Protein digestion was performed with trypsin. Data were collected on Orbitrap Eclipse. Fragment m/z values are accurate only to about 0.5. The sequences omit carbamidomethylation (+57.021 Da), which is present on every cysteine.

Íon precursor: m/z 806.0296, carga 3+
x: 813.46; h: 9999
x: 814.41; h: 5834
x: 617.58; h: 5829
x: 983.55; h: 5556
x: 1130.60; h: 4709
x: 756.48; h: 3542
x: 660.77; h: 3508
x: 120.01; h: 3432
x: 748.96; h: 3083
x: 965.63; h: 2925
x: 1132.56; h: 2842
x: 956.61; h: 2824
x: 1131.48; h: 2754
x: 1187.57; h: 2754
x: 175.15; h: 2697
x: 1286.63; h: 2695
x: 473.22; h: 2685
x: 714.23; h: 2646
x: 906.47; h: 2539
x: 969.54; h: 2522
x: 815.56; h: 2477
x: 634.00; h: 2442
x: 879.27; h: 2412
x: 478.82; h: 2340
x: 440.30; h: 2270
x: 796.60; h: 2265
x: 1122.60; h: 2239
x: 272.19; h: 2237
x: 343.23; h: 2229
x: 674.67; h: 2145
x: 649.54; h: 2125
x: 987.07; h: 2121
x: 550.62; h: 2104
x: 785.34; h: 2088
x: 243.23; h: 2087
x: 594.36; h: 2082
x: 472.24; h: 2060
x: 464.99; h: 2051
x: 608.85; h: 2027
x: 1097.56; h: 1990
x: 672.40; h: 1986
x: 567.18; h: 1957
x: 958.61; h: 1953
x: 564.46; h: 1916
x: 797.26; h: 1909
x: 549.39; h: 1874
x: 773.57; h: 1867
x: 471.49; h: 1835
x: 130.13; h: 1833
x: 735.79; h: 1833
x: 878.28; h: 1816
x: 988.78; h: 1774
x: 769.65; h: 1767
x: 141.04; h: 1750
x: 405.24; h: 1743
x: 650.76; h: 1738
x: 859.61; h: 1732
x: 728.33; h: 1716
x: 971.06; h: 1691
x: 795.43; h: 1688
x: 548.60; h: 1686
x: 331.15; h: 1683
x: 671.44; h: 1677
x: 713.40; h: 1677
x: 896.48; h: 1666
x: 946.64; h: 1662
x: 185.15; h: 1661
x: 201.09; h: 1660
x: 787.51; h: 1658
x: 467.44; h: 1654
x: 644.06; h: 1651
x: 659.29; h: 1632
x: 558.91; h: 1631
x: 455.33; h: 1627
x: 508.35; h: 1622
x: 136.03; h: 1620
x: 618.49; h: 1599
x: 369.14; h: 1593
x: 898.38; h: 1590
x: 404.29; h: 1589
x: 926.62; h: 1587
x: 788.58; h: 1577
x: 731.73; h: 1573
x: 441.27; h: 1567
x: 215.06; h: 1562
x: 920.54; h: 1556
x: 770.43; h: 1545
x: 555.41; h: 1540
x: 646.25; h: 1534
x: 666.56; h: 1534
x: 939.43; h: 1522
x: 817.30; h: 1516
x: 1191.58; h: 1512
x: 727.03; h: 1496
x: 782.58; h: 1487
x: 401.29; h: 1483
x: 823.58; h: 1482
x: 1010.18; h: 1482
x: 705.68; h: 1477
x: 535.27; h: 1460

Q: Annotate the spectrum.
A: 813.46 = y7 | 814.41 = y7 isotope | 983.55 = y9 | 1130.60 = y10 | 756.48 = y6 | 120.01 = Imm-F | 956.61 = b9 | 1131.48 = y10 isotope | 1187.57 = b11 | 175.15 = y1 | 1286.63 = b12 | 594.36 = b11++ | 795.43 = y7-H2O | 713.40 = b7 | 467.44 = y3 | 644.06 = b12++ | 136.03 = Imm-Y | 926.62 = y8

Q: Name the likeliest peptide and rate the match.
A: TPSPAMQGWCAVFGLGSSDYER
P(correct): 99%

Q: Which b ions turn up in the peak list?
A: b7, b9, b11 and b12.

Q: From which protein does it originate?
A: NADPH--hemoprotein reductase (TGME49_219630, S8G8K4), residues 167 to 188.